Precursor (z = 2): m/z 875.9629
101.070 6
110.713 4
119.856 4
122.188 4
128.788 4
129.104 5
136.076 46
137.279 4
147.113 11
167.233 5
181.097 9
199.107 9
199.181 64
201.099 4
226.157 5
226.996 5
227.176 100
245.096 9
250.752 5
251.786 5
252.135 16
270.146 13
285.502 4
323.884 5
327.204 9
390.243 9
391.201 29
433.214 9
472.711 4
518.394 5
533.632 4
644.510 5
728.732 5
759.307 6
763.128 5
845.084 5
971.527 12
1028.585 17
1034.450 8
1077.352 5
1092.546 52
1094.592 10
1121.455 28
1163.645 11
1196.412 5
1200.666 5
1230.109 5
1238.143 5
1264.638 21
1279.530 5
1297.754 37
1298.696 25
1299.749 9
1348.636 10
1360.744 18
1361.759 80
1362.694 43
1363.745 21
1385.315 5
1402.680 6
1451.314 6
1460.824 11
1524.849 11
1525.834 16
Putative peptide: IIYPTAPPRSYTPM[Oxidation]K
Posterior probability: 0.90
Modifications: oxidation on M14 | Calculated mass: 1749.9124 Da | Mass error: -0.6 ppm | Share of listed intensity explained: 42% | Protein: Lysophospholipase-like protein 1 (LYPLAL1, Q5VWZ2) | Position in protein: 56-70 | Protein's organism: Homo sapiens | Measured neutral mass: 1749.911 Da
Labelled peaks: [(147.11, "y1"), (391.20, "y3"), (1092.55, "y9"), (1264.64, "y11"), (227.18, "b2"), (390.24, "b3"), (1360.74, "b12"), (129.10, "y1-H2O"), (327.20, "y3-CH4SO"), (199.18, "a2"), (252.14, "PTA-H2O internal"), (270.15, "PTA internal"), (136.08, "immonium Y")]

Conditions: The sample was sourced from Homo sapiens. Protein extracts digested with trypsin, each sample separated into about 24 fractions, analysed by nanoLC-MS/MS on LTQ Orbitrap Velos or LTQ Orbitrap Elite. The digest was prepared with trypsin. Fragmentation mode: HCD.